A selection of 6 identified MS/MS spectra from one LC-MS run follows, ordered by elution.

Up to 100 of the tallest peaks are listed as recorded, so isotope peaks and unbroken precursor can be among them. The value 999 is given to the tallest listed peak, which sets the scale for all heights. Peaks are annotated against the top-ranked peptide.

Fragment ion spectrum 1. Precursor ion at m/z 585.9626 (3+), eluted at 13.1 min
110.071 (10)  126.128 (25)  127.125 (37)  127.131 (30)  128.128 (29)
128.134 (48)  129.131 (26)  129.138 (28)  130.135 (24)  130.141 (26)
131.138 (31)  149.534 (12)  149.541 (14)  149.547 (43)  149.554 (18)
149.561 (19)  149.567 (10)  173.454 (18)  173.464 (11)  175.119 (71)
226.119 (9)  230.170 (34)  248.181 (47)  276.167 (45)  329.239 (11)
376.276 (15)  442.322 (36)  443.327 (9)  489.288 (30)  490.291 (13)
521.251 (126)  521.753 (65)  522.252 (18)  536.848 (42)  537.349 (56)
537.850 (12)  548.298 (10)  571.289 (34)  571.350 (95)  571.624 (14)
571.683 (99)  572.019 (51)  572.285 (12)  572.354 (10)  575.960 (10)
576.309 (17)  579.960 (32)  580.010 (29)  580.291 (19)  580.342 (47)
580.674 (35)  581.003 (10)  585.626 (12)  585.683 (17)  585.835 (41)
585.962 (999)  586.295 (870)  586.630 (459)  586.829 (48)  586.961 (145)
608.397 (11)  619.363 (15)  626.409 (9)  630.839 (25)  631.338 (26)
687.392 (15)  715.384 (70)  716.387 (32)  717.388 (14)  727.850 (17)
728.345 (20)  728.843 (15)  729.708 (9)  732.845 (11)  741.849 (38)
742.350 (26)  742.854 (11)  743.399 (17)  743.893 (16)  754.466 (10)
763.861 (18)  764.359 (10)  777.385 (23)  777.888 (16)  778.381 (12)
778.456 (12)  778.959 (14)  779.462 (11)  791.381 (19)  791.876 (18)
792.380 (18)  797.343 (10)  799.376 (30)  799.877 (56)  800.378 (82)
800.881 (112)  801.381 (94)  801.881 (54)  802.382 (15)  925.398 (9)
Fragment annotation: precursor³⁺ at 585.962, precursor³⁺ iso1 at 586.295, precursor³⁺ iso2 at 586.630, precursor³⁺ iso3 at 586.961, y9²⁺ at 521.251, y1 at 175.119, b5 at 715.384, y9²⁺ iso1 at 521.753, reporter at 128.134, reporter at 127.125, whole tag at 230.170, precursor-H2O³⁺ at 579.960, b5 iso1 at 716.387, reporter at 131.138, reporter at 127.131, b3 at 489.288, reporter at 128.128, reporter at 129.138, reporter at 130.141, reporter at 129.131, reporter at 126.128, reporter at 130.135, y13²⁺ at 728.345, precursor-H2O³⁺ iso1 at 580.291, y9²⁺ iso2 at 522.252, y5 at 576.309, y13²⁺ iso1 at 728.843, a5 at 687.392, b5 iso2 at 717.388, b3 iso1 at 490.291, y7-NH3 at 797.343, y8-NH3 at 925.398
Candidate: (+229.16)-ASTPEVQSEQSSVR with a sodium ion in place of a proton (+21.982 Da) (unlocalised)
ID confidence: fairly high

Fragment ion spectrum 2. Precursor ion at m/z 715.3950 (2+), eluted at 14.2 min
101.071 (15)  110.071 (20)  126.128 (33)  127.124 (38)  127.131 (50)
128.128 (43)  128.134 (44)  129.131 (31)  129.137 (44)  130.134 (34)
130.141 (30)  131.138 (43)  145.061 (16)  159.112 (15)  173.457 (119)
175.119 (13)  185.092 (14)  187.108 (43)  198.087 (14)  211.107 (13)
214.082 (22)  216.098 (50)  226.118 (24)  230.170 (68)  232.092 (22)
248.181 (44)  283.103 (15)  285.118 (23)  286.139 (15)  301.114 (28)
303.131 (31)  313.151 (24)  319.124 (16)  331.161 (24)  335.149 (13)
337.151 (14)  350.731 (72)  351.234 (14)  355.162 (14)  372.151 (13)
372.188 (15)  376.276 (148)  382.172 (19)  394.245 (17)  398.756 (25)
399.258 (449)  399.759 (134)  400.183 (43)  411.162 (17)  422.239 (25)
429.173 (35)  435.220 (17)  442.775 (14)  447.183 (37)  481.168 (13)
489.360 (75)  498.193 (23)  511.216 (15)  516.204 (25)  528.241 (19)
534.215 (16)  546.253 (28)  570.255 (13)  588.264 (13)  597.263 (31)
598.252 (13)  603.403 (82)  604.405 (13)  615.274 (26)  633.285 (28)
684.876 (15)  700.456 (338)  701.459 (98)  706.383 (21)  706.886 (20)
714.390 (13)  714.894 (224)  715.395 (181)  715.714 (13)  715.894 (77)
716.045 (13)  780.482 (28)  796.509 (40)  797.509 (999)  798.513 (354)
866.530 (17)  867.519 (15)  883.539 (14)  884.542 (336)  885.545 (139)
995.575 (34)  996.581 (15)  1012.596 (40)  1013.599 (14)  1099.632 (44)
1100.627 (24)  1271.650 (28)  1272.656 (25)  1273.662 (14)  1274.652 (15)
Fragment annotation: y5 at 797.509, y5 iso1 at 798.513, y4 at 700.456, y6 at 884.542, precursor²⁺ at 715.395, y1 at 376.276, y6 iso1 at 885.545, y4 iso1 at 701.459, y3 at 603.403, precursor²⁺ iso1 at 715.894, y2 at 489.360, whole tag at 230.170, internal SQ at 216.098, reporter at 127.131, y8 at 1099.632, reporter at 128.134, reporter at 129.137, b5-H2O at 400.183, reporter at 128.128, b2 at 187.108, reporter at 131.138, y7 at 1012.596, reporter at 127.124, reporter at 130.134, y7-NH3 at 995.575, reporter at 126.128, reporter at 129.131, internal SSQ at 303.131, reporter at 130.141, b7 at 633.285, y5-NH3 at 780.482, b6 at 546.253, b7-H2O at 615.274, internal PPNL at 422.239, b3-H2O at 226.118, b4-H2O at 313.151, y8 iso1 at 1100.627, b4 at 331.161, internal SSQ-H2O at 285.118, internal SGS-H2O at 214.082, internal SGS at 232.092, b6-H2O at 528.241, y6-H2O at 866.530, internal SGSS at 319.124, internal SG at 145.061, y6-NH3 at 867.519, imm. Q at 101.071, a2 at 159.112, y7-NH3 iso1 at 996.581, internal SQ-H2O at 198.087, y7 iso1 at 1013.599, y6²⁺ at 442.775, internal SP at 185.092, y3 iso1 at 604.405
Candidate: VSGSSQSPPNLK(+229.16)
ID confidence: high

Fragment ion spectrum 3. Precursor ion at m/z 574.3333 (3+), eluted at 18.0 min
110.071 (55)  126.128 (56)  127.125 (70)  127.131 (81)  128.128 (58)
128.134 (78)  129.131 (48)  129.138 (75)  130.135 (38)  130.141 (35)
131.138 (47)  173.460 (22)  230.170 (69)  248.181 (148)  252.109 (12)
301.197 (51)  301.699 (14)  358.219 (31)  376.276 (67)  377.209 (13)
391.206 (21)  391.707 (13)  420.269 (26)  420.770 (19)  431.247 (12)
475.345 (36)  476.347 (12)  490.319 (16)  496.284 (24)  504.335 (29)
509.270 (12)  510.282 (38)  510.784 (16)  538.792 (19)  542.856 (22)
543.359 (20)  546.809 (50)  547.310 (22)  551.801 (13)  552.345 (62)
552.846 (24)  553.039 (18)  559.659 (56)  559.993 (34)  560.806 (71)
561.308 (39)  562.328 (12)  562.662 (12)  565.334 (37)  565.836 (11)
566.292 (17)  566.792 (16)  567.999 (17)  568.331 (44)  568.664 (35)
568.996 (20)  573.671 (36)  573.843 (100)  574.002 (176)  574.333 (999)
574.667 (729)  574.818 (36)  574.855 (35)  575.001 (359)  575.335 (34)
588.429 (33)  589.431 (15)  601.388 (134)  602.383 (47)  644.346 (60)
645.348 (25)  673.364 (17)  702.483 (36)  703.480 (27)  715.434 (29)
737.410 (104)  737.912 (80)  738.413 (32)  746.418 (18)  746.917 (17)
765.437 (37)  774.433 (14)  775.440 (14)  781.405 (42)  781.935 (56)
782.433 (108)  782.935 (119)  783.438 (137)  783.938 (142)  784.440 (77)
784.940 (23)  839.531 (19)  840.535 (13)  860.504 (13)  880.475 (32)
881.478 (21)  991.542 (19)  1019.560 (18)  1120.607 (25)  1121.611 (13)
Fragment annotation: precursor³⁺ iso2 at 574.333, precursor³⁺ iso3 at 574.667, precursor³⁺ iso1 at 574.002, reporter at 127.131, reporter at 128.134, reporter at 129.138, reporter at 127.125, whole tag at 230.170, y1 at 376.276, b4 at 644.346, reporter at 128.128, reporter at 126.128, imm. H at 110.071, reporter at 129.131, reporter at 131.138, precursor-NH3³⁺ iso1 at 568.331, b5 at 781.405, reporter at 130.135, y2 at 475.345, precursor³⁺ at 573.671, reporter at 130.141, precursor-NH3³⁺ iso2 at 568.664, y3 at 588.429, b6 at 880.475, y5²⁺ at 420.269, b4 iso1 at 645.348, b6 iso1 at 881.478, b5²⁺ at 391.206, precursor-NH3³⁺ iso3 at 568.996, y5²⁺ iso1 at 420.770, y5 at 839.531, precursor-NH3³⁺ at 567.999, b8²⁺ at 566.292, b8²⁺ iso1 at 566.792, y3 iso1 at 589.431, y5 iso1 at 840.535, b5²⁺ iso1 at 391.707, b7²⁺ at 509.270, y2 iso1 at 476.347
Candidate: (+229.16)-ELGDHVHNLVK(+229.16) picked at isotope +2
ID confidence: fairly high

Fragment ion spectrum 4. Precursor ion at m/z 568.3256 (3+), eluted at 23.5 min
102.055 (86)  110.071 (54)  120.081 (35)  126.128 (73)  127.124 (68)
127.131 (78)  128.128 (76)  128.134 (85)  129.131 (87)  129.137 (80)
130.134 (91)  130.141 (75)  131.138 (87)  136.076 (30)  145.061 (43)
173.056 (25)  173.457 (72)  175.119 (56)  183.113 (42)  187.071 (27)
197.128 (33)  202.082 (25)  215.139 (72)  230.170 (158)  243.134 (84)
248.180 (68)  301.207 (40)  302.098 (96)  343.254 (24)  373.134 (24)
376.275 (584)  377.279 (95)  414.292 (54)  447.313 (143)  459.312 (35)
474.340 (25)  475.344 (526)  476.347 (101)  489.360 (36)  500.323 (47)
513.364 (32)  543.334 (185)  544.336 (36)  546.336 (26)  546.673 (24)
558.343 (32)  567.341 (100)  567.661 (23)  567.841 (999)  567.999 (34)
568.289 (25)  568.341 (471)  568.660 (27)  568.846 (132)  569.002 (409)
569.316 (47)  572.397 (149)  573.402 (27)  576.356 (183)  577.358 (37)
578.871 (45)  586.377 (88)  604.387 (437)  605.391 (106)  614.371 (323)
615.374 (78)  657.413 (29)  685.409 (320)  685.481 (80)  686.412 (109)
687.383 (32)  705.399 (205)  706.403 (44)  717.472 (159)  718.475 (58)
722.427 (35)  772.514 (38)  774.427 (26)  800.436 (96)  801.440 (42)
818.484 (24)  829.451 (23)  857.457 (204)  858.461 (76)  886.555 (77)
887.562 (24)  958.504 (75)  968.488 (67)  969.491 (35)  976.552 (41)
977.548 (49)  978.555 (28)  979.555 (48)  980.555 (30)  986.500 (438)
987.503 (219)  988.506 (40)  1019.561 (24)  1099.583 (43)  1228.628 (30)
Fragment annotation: y1 at 376.275, y2 at 475.344, b8 at 986.500, y3 at 604.387, b4 at 614.371, b5 at 685.409, b8 iso1 at 987.503, b7 at 857.457, b3 at 543.334, y4 at 717.472, whole tag at 230.170, b5 iso1 at 686.412, y3 iso1 at 605.391, y2 iso1 at 476.347, internal N(+0.98)GE at 302.098, b6 at 800.436, y1 iso1 at 377.279, reporter at 130.134, y3-H2O at 586.377, reporter at 129.131, reporter at 131.138, imm. E at 102.055, reporter at 128.134, internal LE at 243.134, reporter at 129.137, b4 iso1 at 615.374, reporter at 127.131, b7 iso1 at 858.461, reporter at 128.128, reporter at 130.141, a8 at 958.504, reporter at 126.128, internal LE-CO at 215.139, reporter at 127.124, b8-H2O at 968.488, y4 iso1 at 718.475, b2 at 414.292, b9 at 1099.583, internal N(+0.98)G-CO at 145.061, b6 iso1 at 801.440, b8 iso2 at 988.506, b1 at 301.207, b3 iso1 at 544.336, b8-H2O iso1 at 969.491, b10 at 1228.628, a5 at 657.413, internal AN(+0.98) at 187.071, internal N(+0.98)G at 173.056, internal AN(+0.98)GE at 373.134
Candidate: (+229.16)-ALEAAN(+0.98)GELEVK(+229.16)
ID confidence: high

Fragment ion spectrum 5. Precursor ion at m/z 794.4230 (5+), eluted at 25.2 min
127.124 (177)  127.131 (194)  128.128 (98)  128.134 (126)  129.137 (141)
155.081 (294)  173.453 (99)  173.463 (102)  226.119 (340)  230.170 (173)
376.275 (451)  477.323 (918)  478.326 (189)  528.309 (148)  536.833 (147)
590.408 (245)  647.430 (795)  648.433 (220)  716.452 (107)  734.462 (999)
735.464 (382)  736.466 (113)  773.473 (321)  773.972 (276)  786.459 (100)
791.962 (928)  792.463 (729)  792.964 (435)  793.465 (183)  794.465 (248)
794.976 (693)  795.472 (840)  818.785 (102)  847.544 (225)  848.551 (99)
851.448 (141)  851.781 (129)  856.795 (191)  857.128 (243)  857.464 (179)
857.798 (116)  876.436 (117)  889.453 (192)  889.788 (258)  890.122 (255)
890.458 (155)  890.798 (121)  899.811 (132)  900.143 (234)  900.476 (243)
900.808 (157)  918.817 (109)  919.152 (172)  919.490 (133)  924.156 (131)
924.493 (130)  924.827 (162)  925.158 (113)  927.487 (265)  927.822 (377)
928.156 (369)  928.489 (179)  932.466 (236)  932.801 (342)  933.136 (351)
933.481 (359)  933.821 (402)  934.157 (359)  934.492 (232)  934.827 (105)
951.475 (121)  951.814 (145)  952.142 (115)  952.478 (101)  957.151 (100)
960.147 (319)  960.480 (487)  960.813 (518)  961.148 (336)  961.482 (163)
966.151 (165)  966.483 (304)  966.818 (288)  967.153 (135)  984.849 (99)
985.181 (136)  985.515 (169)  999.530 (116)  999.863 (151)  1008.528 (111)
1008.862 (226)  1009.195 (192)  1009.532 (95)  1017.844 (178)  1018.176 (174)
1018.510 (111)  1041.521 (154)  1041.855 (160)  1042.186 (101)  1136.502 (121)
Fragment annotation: y5 at 734.462, b10-H3PO4²⁺ at 791.962, y2 at 477.323, y4 at 647.430, b10-H3PO4²⁺ iso1 at 792.463, y1 at 376.275, b10-H3PO4²⁺ iso2 at 792.964, y5 iso1 at 735.464, b19³⁺ iso2 at 933.136, b19³⁺ iso1 at 932.801, internal PGA at 226.119, b20³⁺ iso1 at 966.483, internal PG at 155.081, b20³⁺ iso2 at 966.818, b18³⁺ iso1 at 889.788, b18³⁺ iso2 at 890.122, y3 at 590.408, b19³⁺ at 932.466, y6 at 847.544, y4 iso1 at 648.433, reporter at 127.131, b18³⁺ at 889.453, y2 iso1 at 478.326, b10-H3PO4²⁺ iso3 at 793.465, reporter at 127.124, whole tag at 230.170, b20³⁺ at 966.151, b18³⁺ iso3 at 890.458, y9²⁺ at 536.833, reporter at 129.137, b20³⁺ iso3 at 967.153, reporter at 128.134, y5 iso2 at 736.466, y5-H2O at 716.452, y6 iso1 at 848.551, reporter at 128.128
Candidate: (+229.16)-K(+229.16)LC(+57.02)ERPLASS(+79.97)PPRLYEDDETPGALSGLTK(+229.16)
ID confidence: fairly high
Runners-up: (+229.16)-K(+229.16)LC(+57.02)ERPLAS(+79.97)SPPRLYEDDETPGALSGLTK(+229.16) (very low)
The peaks do not settle the modification site.

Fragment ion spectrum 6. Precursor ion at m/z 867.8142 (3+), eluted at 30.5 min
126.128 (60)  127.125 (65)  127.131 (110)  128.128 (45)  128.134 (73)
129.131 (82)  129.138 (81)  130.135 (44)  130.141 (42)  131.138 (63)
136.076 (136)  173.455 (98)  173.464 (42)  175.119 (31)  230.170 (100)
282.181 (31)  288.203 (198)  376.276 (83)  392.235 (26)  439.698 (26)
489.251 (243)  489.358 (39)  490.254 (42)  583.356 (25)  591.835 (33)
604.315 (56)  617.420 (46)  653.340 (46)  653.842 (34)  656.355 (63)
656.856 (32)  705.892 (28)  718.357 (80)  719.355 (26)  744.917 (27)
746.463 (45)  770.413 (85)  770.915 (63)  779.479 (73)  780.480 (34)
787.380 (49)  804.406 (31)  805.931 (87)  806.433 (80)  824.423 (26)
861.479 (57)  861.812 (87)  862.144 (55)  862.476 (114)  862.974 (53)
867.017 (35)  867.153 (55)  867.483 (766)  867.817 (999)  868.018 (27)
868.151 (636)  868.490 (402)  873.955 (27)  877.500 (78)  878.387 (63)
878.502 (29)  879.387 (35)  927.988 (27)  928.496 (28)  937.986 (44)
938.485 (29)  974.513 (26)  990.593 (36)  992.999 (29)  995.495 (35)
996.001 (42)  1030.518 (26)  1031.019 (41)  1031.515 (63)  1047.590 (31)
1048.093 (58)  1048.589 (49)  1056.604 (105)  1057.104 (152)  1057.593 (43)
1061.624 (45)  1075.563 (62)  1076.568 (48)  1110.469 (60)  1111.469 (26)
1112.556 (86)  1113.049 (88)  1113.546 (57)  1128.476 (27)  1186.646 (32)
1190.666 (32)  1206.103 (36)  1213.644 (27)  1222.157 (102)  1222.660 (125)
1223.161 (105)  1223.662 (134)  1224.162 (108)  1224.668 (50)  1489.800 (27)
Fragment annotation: precursor³⁺ iso1 at 867.817, precursor³⁺ at 867.483, precursor³⁺ iso2 at 868.151, precursor³⁺ iso3 at 868.490, b3 at 489.251, y14²⁺ iso1 at 1057.104, b12²⁺ at 862.476, reporter at 127.131, y14²⁺ at 1056.604, whole tag at 230.170, precursor-H2O³⁺ iso1 at 861.812, b11²⁺ at 805.931, b10²⁺ at 770.413, y1 at 376.276, reporter at 129.131, reporter at 129.138, b11²⁺ iso1 at 806.433, y5 at 877.500, reporter at 128.134, reporter at 127.125, b10²⁺ iso1 at 770.915, b8²⁺ at 656.355, reporter at 131.138, reporter at 126.128, y14-NH3²⁺ at 1048.093, precursor-H2O³⁺ at 861.479, precursor-H2O³⁺ iso2 at 862.144, b12²⁺ iso1 at 862.974, y14-NH3²⁺ iso1 at 1048.589, y3 at 617.420, reporter at 128.128, y4 at 746.463, y7 at 1061.624, reporter at 130.135, reporter at 130.141, b3 iso1 at 490.254, y2 at 489.358, y6 at 990.593, b7²⁺ at 591.835, b8²⁺ iso1 at 656.856, y8 at 1190.666, y14-H2O²⁺ at 1047.590, y5 iso1 at 878.502, b13²⁺ iso1 at 928.496, b9²⁺ at 705.892, y11 at 1489.800, b13²⁺ at 927.988
Candidate: (+229.16)-SGN(+0.98)QHK(+229.16)AEVEAIMEQLK(+229.16) picked at isotope +1
ID confidence: fairly high

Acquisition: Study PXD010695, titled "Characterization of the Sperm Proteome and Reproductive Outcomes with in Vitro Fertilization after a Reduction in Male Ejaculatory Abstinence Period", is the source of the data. The sample under study is from Homo sapiens. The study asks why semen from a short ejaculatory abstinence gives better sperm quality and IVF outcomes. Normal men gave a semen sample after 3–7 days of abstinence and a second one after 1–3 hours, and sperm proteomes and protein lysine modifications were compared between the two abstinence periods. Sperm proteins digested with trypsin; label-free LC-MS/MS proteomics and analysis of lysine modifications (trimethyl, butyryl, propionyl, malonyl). Experimental condition: material: sperm from semen; clinical group: normal. The proteins had been digested by trypsin. Spectra from Orbitrap Fusion, fragmentation method HCD.